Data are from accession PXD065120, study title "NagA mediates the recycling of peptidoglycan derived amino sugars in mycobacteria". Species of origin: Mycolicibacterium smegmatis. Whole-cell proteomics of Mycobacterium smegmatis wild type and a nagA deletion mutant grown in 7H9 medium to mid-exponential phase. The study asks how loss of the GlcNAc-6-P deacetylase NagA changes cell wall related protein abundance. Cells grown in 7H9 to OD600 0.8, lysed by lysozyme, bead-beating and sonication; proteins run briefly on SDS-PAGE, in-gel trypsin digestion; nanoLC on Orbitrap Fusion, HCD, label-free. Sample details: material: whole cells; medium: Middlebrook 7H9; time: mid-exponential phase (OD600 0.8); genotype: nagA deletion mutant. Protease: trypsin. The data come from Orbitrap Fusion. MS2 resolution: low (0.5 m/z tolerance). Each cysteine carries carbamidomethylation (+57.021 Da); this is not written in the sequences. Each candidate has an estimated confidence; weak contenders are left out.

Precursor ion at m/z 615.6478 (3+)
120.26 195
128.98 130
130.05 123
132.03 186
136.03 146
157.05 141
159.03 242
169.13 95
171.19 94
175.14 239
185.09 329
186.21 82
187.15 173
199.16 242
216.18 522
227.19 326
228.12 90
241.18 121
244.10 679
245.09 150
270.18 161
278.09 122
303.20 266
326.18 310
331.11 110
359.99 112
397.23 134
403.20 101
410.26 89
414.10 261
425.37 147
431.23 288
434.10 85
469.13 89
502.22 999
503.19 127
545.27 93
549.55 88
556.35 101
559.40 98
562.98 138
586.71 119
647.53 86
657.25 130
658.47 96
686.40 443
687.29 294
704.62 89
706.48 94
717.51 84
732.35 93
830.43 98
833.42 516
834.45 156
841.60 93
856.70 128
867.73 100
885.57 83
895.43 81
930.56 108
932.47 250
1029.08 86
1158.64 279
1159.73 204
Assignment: GWLDSGAPEVFALAQGAR (near certain)
Chemical formula: C83H125N23O25; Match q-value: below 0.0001; Source protein: Aldehyde dehydrogenase (MSMEG_0889, A0QQV4); Taxon: Mycolicibacterium smegmatis
Fragment assignments:
y1: 175.14
y3: 303.20
y4: 431.23
y5: 502.22
y7: 686.40
y8: 833.42
y9: 932.47
y11: 1158.64
b2: 244.10
b9-H2O: 895.43
a2 or y4(2+): 216.18
W immonium: 159.03
y5 13C: 503.19
y8 13C: 834.45
y11 13C: 1159.73